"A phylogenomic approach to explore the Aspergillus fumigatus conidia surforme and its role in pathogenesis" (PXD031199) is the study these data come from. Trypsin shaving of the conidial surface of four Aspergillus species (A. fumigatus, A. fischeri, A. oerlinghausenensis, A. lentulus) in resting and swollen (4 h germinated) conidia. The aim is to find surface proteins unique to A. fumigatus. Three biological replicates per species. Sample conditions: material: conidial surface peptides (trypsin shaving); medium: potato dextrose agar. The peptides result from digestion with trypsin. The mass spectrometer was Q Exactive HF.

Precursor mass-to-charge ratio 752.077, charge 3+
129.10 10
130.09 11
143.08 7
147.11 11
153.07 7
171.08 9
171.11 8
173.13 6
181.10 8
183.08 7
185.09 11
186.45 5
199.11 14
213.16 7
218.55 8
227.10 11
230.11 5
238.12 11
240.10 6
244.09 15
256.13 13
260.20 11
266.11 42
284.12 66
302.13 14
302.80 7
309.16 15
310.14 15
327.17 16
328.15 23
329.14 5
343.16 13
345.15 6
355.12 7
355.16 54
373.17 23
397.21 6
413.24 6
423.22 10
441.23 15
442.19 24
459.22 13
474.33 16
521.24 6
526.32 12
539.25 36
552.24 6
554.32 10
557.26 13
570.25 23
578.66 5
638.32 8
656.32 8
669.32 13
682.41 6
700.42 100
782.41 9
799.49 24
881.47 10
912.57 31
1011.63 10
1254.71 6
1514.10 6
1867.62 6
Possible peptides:
1. (ac)-ASTATTVPTQDQVLVPETLLK (very high)
Neutral mass: 2253.209 Da
Order not fixed by the main ion series: A1-T3, T5-Q12, P16-E17, T18-L19
Fragment assignments:
129.10	y1-H2O
130.09	y1-NH3
147.11	y1
171.11	internal PT-CO
181.10	internal PT-H2O
183.08	b2-H2O
199.11	internal PT
213.16	internal VL
227.10	internal PE
230.11	internal TQ
244.09	internal QD
260.20	y2
284.12	b3-H2O
302.13	b3
309.16	internal PTQ-H2O
310.14	internal PET-H2O
327.17	internal PTQ
328.15	internal PET
343.16	internal DQV
355.16	b4-H2O
373.17	b4
441.23	internal PETL
474.33	y4
554.32	internal PETLL
557.26	b6-H2O
570.25	internal PTQDQ
656.32	b7-H2O
669.32	internal PTQDQV
682.41	y6-H2O
700.42	y6
799.49	y7
912.57	y8
1011.63	y9